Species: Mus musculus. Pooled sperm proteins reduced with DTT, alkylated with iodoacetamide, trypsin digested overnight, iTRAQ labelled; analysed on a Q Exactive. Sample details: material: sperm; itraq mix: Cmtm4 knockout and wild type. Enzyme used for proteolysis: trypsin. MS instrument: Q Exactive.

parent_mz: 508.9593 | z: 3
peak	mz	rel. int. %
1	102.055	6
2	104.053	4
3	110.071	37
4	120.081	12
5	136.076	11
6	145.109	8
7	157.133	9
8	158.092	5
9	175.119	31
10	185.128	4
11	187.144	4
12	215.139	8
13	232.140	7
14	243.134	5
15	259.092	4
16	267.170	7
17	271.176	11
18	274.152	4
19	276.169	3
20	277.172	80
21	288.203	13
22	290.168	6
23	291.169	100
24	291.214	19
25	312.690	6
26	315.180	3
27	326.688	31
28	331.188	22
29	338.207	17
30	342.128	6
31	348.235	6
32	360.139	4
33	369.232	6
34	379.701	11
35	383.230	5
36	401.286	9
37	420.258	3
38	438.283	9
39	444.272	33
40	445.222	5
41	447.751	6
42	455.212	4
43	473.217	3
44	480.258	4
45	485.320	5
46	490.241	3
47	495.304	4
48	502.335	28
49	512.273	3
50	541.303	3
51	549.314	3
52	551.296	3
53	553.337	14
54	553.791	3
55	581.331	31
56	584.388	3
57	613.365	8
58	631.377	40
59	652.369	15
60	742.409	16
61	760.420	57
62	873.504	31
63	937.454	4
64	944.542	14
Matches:
1. (itraq4)-WIHALEETILR [99%]
Modifications: an iTRAQ 4-plex tag on the N-terminus
Bonds covered: 10 of 10
Protein's organism: Mus musculus
Precursor neutral mass: 1523.856 Da
Residues the ladder does not order: none
Marked peaks: 102.055 is Imm-E; 110.071 is Imm-H; 145.109 is tag ion; 157.133 is internal AL-CO; 158.092 is y1-NH3; 175.119 is y1; 185.128 is internal AL; 187.144 is internal TI-CO; 215.139 is internal TI; 243.134 is internal LE; 259.092 is internal EE; 271.176 is y2-NH3; 288.203 is y2; 291.169 is b3++; 326.688 is b4++; 331.188 is b1; 342.128 is internal EET-H2O; 360.139 is internal EET; 383.230 is b5++; 401.286 is y3; 444.272 is b2; 447.751 is b6++; 502.335 is y4; 512.273 is b7++; 541.303 is y9++; 553.337 is a3; 553.791 is b8-H2O++; 581.331 is b3; 613.365 is y5-H2O; 631.377 is y5; 652.369 is b4; 742.409 is y6-H2O; 760.420 is y6; 873.504 is y7; 944.542 is y8